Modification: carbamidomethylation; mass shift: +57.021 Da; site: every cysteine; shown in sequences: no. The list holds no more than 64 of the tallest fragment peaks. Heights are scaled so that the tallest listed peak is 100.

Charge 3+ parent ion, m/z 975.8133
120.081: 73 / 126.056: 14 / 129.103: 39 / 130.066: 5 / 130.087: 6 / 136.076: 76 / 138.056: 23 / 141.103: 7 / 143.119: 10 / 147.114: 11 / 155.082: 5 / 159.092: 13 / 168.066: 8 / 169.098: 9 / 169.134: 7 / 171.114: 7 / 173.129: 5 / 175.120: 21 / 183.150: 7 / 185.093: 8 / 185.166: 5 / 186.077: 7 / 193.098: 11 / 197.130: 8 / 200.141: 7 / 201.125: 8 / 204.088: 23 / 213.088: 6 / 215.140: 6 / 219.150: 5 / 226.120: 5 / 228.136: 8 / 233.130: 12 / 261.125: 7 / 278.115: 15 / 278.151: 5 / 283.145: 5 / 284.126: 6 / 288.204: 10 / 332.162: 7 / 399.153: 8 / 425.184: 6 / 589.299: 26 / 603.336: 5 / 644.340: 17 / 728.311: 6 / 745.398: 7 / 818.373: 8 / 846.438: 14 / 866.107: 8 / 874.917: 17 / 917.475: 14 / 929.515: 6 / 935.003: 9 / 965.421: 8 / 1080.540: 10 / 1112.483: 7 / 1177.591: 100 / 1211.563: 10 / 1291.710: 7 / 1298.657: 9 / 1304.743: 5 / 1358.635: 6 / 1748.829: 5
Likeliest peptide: GYKDDTGDIFVFYNIPYATTPTGVDR (prob. 0.90)
PTMs: none; Molecular formula: C134H193N31O43; Calculated mass: 2924.3869 Da; Share of listed intensity explained: 57%; Cleavages seen: 10 of 25; Species: Bombyx mori; Measured neutral mass: 2924.418 Da
Fragment annotation: y_11 at 1177.591; imm. Y at 136.076; imm. F at 120.081; y_11++ at 589.299; y_1 at 175.120; b_15++ at 874.917; y_6 at 644.340; YN internal at 278.115; y_8 at 846.438; y_9 at 917.475; PY-CO internal at 233.130; a_2 at 193.098; b_11 at 1211.563; y_10 at 1080.540; b_9 at 965.421; NI internal at 228.136; b_14++ at 818.373; NI-CO internal at 200.141; PY internal at 261.125; b_3-NH3 at 332.162; FYN internal at 425.184; b_12 at 1358.635; b_15 at 1748.829

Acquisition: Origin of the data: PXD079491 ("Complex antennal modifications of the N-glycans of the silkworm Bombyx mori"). The sample derives from Bombyx mori. Experimental condition: extract: HILIC glycopeptide enrichment, trypsin in-solution digest. The proteins had been digested by trypsin. The fragmentation method was HCD, and the measurements were made on Q Exactive HF.